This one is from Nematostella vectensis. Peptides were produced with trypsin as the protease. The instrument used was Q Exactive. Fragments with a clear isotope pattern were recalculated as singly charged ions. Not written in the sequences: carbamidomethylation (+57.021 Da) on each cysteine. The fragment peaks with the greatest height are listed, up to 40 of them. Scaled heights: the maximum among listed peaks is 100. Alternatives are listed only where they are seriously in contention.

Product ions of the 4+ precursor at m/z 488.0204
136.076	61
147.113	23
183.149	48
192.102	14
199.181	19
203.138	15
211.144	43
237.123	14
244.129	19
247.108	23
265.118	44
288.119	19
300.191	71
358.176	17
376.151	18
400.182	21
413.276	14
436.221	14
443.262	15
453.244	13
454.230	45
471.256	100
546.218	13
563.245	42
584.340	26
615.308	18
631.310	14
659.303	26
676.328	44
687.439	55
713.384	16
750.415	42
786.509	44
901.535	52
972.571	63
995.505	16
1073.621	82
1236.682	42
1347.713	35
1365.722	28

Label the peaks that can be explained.
147.113 → y1 +K
687.439 → y6
786.509 → y7 +V
901.535 → y8 +D
972.571 → y9 +A
1073.621 → y10 +T
1236.682 → y11 +Y
1365.722 → y12 +E
244.129 → b2 +KD
358.176 → b3 +N
471.256 → b4 +L
584.340 → b5 +I
713.384 → b6 +E
1347.713 → y12-18
453.244 → b4-18
454.230 → b4-17
443.262 → a4
237.123 → internal-YT-28
247.108 → internal-YT-18
265.118 → internal-YT
288.119 → internal-TAD
136.076 → Imm-Y

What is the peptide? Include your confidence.
KDNLIEYTADVGKELLK
Confidence: 0.99

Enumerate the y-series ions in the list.
y1, y6, y7, y8, y9, y10, y11 and y12.

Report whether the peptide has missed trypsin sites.
2 missed: after K1 and K13.